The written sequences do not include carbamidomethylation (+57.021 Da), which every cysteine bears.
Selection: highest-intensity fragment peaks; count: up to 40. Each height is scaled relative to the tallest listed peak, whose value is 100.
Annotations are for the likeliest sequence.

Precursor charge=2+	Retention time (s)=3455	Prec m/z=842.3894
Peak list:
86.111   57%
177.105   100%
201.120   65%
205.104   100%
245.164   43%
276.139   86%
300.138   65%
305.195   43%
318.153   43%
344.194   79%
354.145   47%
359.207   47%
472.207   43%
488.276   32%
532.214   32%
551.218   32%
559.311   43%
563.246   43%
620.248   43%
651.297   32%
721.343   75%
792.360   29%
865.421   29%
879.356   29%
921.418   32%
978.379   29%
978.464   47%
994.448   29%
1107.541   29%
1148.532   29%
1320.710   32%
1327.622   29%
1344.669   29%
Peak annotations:
ion	m/z
y_3+	305.20
y_5+	563.25
y_7+	721.34
y_8+	792.36
y_9+	921.42
y_10+	978.46
y_12+	1148.53
b_2+	205.10
b_3+	276.14
y_2-NH3+	201.12
y_14-CH4SO+	1344.67
a_2+	177.11
internal LM[Oxidation]G	318.15
Interpretation: GFALM[Oxidation]GIGEATGEESAK
Conf.: 0.99
Mods: oxidation on M5; Calculated monoisotopic mass: 1682.7822 Da; Precursor error: -10.6 ppm; Matched intensity: 47%; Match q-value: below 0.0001; Protein's organism: Helicobacter pylori

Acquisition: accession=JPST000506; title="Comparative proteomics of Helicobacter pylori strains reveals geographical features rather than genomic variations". The sample: organism: Helicobacter pylori. For digestion, trypsin was used.